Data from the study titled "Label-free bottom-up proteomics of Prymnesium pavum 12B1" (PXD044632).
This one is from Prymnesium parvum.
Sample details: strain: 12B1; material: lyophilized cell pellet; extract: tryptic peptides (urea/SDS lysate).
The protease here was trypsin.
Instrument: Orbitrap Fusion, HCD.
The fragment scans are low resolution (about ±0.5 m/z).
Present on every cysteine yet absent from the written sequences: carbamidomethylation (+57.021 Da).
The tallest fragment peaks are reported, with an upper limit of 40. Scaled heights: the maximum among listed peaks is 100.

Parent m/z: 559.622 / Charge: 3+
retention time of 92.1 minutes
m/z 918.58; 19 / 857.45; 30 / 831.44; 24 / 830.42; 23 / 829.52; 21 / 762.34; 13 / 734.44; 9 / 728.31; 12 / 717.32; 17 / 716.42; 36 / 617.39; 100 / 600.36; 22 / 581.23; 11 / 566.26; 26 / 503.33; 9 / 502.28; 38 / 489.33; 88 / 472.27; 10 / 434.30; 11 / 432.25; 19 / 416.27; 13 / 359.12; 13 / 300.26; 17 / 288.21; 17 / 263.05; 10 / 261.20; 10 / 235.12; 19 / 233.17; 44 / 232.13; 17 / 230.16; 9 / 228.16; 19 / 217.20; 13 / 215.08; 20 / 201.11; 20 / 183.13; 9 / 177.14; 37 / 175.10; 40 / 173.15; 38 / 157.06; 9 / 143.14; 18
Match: GFNDEATILVQGGSLR
Reliability: high
Calculated monoisotopic mass: 1675.8529 Da
Share of listed intensity explained: 46%
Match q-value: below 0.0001
Source protein: Uncharacterized protein (AB1Y20_003827, A0AB34J8D8)
Organism: Prymnesium parvum
Residues whose order the peaks leave open: G1-D4, E5-I8, G13-S14
Assigned peaks: [(175.10, "y1"), (288.21, "y2"), (432.25, "y4"), (489.33, "y5"), (617.39, "y6"), (716.42, "y7"), (829.52, "y8"), (434.30, "b4"), (157.06, "y1-H2O"), (600.36, "y6-NH3"), (830.42, "b8-H2O"), (177.14, "a2")]